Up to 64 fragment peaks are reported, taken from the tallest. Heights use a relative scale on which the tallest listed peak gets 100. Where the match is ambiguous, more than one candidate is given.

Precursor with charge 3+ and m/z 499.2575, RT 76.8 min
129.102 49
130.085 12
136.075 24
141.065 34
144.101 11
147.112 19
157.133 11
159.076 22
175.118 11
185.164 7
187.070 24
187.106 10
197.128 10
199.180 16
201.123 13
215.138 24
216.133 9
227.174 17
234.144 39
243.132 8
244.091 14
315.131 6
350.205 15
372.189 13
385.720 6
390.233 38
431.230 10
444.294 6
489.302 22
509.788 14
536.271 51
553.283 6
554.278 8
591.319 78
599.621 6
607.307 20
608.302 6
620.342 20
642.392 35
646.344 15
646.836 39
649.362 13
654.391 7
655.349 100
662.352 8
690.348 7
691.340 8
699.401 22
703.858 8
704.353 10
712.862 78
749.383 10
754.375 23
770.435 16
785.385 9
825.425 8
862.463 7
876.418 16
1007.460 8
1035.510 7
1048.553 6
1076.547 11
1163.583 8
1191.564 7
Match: ADQYRLEMVGVSK
Assignment confidence: 99%
PTMs: none | Formula: C64H106N18O21S | Theoretical neutral mass: 1494.7501 Da | Precursor mass error: +0.4 ppm | Observed mass: 1494.751 Da
Fragment assignments: y_1-18 at 129.102, y_1-17 at 130.085, immonium Y at 136.075, y_1 at 147.112, a_2 at 159.076, b_2 at 187.070, y_4-17^2 at 187.106, LE-28 internal at 215.138, y_2-18 at 216.133, y_2 at 234.144, LE internal at 243.132, DQ internal at 244.091, b_3 at 315.131, y_4 at 390.233, y_5 at 489.302, y_9^2 at 509.788, y_10^2 at 591.319, y_6 at 620.342, y_11-18^2 at 646.344, y_11-17^2 at 646.836, y_11^2 at 655.349, y_12-18^2 at 703.858, y_12-17^2 at 704.353, y_12^2 at 712.862, y_7 at 749.383, y_8 at 862.463, b_7 at 876.418, b_8 at 1007.460

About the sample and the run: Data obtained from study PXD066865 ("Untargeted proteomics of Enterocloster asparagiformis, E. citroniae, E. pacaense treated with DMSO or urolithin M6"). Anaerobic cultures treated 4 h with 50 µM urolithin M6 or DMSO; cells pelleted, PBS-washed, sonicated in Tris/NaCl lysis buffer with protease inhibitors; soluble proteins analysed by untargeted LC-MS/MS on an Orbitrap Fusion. The digest was prepared with trypsin. Data acquired on Orbitrap Fusion.